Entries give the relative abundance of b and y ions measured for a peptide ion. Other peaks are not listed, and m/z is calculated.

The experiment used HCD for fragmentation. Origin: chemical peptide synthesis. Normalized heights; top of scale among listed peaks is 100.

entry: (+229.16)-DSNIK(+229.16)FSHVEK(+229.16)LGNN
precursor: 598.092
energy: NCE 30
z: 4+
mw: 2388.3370
MZ: [133.061, 247.104, 345.197, 417.209, 463.263, 496.285, 501.793, 508.811, 539.300, 546.272, 570.322, 582.345, 625.861, 658.386, 694.390, 696.080, 715.087, 753.102, 774.467, 903.510, 1002.578]
int: [11.5, 7.7, 7.7, 15.4, 73.1, 53.9, 19.2, 34.6, 57.7, 7.7, 15.4, 34.6, 100.0, 57.7, 80.8, 11.5, 15.4, 26.9, 26.9, 50.0, 19.2]
annotation: ["y1", "y2", "b1", "y4", "b8^3", "b9^3", "y7^2", "b5^2", "b10^3", "b3", "y8^2", "b6^2", "b7^2", "b11^3", "b8^2", "b12^3", "b13^3", "b14^3", "y5", "y6", "y7"]

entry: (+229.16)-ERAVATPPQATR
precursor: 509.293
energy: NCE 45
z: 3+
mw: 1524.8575
MZ: [175.119, 258.161, 276.167, 286.661, 293.679, 335.188, 343.213, 347.204, 359.213, 378.732, 429.256, 475.262, 477.782, 515.314, 526.309, 572.315, 584.333, 586.351, 590.338, 669.368, 756.457, 770.416, 841.453, 857.504, 1011.558]
int: [96.0, 51.0, 7.0, 11.0, 16.0, 16.0, 9.0, 15.0, 12.0, 19.0, 76.0, 16.0, 9.0, 5.0, 10.0, 100.0, 7.0, 5.0, 11.0, 69.0, 9.0, 9.0, 14.0, 5.0, 9.0]
annotation: ["y1", "b2^2", "y2", "y5^2", "b3^2", "y6^2", "b4^2", "y3", "b1", "b5^2", "b6^2", "y4", "b7^2", "b2", "b8^2", "y5", "y11^2", "b3", "b9^2", "y6", "b5", "y7", "y8", "b6", "y10"]

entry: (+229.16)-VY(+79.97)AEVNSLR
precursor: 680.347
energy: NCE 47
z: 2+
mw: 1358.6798
MZ: [175.119, 288.203, 329.239, 375.235, 489.278, 572.268, 588.346, 643.305, 717.389, 772.348, 788.426, 871.416, 985.459, 1031.456]
int: [100.0, 17.0, 49.0, 16.0, 11.0, 23.0, 17.0, 28.0, 2.0, 37.0, 4.0, 7.0, 3.0, 2.0]
annotation: ["y1", "y2", "b1", "y3", "y4", "b2", "y5", "b3", "y6", "b4", "y7", "b5", "b6", "y8"]

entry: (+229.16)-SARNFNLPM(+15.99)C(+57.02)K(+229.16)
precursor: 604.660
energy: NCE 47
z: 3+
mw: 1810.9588
MZ: [272.674, 317.202, 329.695, 376.276, 388.239, 403.230, 460.251, 516.793, 536.306, 544.340, 565.319, 658.383, 805.452, 919.495, 1032.579]
int: [31.0, 24.0, 22.0, 100.0, 28.0, 12.0, 82.0, 17.0, 52.0, 15.0, 9.0, 5.0, 7.0, 26.0, 5.0]
annotation: ["b3^2", "b1", "b4^2", "y1", "b2", "b5^2", "b6^2", "b7^2", "y2", "b3", "b8^2", "b4", "b5", "b6", "b7"]

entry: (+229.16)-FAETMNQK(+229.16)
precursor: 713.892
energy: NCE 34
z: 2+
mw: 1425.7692
MZ: [376.276, 377.239, 448.276, 504.334, 577.318, 618.377, 678.366, 749.418, 809.406, 850.465, 923.449, 979.508, 1050.545, 1051.508]
int: [79.0, 100.0, 58.0, 43.0, 99.0, 60.0, 63.0, 44.0, 42.0, 67.0, 33.0, 41.0, 68.0, 43.0]
annotation: ["y1", "b1", "b2", "y2", "b3", "y3", "b4", "y4", "b5", "y5", "b6", "y6", "y7", "b7"]

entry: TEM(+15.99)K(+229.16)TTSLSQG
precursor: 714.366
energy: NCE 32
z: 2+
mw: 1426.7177
MZ: [204.098, 231.098, 291.130, 735.391, 836.439, 937.486, 1024.518, 1050.599, 1137.602, 1197.635, 1224.634]
int: [47.0, 21.0, 66.0, 31.0, 44.0, 57.0, 69.0, 14.0, 100.0, 15.0, 51.0]
annotation: ["y2", "b2", "y3", "b4", "b5", "b6", "b7", "y8", "b8", "y9", "b9"]

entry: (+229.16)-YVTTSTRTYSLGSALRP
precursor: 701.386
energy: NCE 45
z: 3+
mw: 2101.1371
MZ: [116.071, 272.172, 385.256, 393.234, 456.293, 492.302, 519.793, 543.325, 593.350, 600.346, 651.848, 694.397, 695.364, 713.430, 751.906, 780.417, 781.429, 800.462, 805.928, 823.933, 855.463, 859.452, 882.477, 915.994, 963.526, 1064.573]
int: [56.0, 20.0, 6.0, 100.0, 11.0, 77.0, 7.0, 8.0, 47.0, 58.0, 9.0, 31.0, 30.0, 32.0, 9.0, 40.0, 28.0, 53.0, 11.0, 32.0, 13.0, 9.0, 12.0, 10.0, 33.0, 35.0]
annotation: ["y1", "y2", "y3", "b1", "y4", "b2", "b7^2", "y5", "b3", "y6", "b9^2", "b4", "b10^2", "y7", "b11^2", "b12^2", "b5", "y8", "y15^2", "b13^2", "y16^2", "b14^2", "b6", "b15^2", "y9", "y10"]

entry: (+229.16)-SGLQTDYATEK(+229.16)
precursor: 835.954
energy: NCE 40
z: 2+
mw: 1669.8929
MZ: [317.202, 374.224, 376.276, 487.308, 505.318, 606.366, 615.366, 677.403, 716.414, 831.441, 840.466, 955.493, 994.504, 1056.541, 1065.541, 1166.589, 1184.600, 1295.632, 1354.705]
int: [61.0, 98.0, 100.0, 76.0, 36.0, 39.0, 47.0, 25.0, 11.0, 89.0, 33.0, 9.0, 21.0, 10.0, 13.0, 5.0, 3.0, 3.0, 2.0]
annotation: ["b1", "b2", "y1", "b3", "y2", "y3", "b4", "y4", "b5", "b6", "y5", "y6", "b7", "y7", "b8", "b9", "y8", "b10", "y10"]